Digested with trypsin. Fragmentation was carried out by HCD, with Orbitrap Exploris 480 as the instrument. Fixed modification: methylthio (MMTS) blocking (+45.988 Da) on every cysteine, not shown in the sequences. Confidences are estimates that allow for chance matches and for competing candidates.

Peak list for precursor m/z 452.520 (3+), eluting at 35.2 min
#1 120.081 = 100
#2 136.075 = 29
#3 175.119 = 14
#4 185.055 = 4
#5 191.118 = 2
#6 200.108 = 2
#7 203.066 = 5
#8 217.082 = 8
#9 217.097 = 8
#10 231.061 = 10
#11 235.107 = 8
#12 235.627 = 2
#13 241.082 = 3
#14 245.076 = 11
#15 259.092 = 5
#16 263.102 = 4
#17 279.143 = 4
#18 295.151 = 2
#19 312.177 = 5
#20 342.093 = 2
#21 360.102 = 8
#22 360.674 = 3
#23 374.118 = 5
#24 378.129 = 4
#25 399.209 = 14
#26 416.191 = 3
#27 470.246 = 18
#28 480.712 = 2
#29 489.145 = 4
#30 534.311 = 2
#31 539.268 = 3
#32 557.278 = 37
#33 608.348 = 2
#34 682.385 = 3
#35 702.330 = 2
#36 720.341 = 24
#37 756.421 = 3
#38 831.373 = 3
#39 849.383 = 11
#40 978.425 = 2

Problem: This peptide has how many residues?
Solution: 11 residues.

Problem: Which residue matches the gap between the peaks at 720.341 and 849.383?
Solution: Delta = 129.042; match: glutamate (E) (residue mass 129.043).

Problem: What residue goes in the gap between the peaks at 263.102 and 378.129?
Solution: Measured gap 115.027 versus residue mass 115.027: a match to aspartate (D).

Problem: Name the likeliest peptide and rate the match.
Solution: FDDEEYSASHR 0.99

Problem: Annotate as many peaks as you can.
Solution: 120.081 [F immonium], 557.278 [y5], 136.075 [Y immonium], 720.341 [y6], 470.246 [y4], 399.209 [y3], 175.119 [y1], 245.076 [int DE], 849.383 [y7], 231.061 [int DD], 217.082 [int DE-CO], 360.102 [int DDE], 235.107 [a2], 259.092 [int EE], 374.118 [int DEE], 312.177 [y2], 203.066 [int DD-CO], 378.129 [b3], 263.102 [b2], 489.145 [int DDEE], 279.143 [y5++], 831.373 [y7-H2O], 416.191 [y7-H2O++], 241.082 [int EE-H2O], 539.268 [y5-H2O], 360.674 [y6++], 978.425 [y8], 480.712 [y8-H2O++], 702.330 [y6-H2O], 235.627 [y4++], 342.093 [int DDE-H2O], 200.108 [y3++], 295.151 [y2-NH3]

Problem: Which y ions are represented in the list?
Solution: y1, y2, y3, y4, y5, y6, y7 and y8.

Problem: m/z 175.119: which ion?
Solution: m/z 175.119 corresponds to y1, i.e. the last residue (R), charge 1+.

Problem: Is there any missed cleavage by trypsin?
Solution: None.